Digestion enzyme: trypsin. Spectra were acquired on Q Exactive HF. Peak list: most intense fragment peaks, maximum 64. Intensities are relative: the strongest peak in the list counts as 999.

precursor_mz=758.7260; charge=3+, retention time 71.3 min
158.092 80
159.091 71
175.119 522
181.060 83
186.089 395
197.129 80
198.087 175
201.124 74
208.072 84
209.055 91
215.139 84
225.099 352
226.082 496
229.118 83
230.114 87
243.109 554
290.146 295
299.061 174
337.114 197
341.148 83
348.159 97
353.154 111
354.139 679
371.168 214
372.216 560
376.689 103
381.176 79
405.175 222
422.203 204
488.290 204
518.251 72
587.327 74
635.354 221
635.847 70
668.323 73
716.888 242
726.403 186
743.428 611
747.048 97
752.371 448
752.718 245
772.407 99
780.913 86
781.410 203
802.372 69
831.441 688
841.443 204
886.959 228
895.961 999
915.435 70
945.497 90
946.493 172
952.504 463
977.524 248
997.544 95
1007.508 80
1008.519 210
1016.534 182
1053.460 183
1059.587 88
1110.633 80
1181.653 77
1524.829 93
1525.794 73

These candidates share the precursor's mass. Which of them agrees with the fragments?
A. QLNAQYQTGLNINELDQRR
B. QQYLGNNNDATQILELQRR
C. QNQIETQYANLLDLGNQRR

Candidate C, QNQIETQYANLLDLGNQRR. Matched b and y ion counts: 2 for A, 1 for B and 12 for C.

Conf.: 0.99
Assignments: y1 175.119; y6 743.428; y6^2+ 372.216; y11^2+ 635.354; y12^2+ 716.888; y13^2+ 780.913; y14^2+ 831.441; y15^2+ 895.961; y16^2+ 952.504; y17^2+ 1016.534; b2 243.109; b3 371.168; y1-NH3 158.092; y6-NH3 726.403; y13-NH3^2+ 772.407; y15-H2O^2+ 886.959; b2-H2O 225.099; b2-NH3 226.082; b3-H2O 353.154; b3-NH3 354.139; precursor-H2O^3+ 752.718; int. AN 186.089; int. LD-CO 201.124; int. LD 229.118; int. TQ 230.114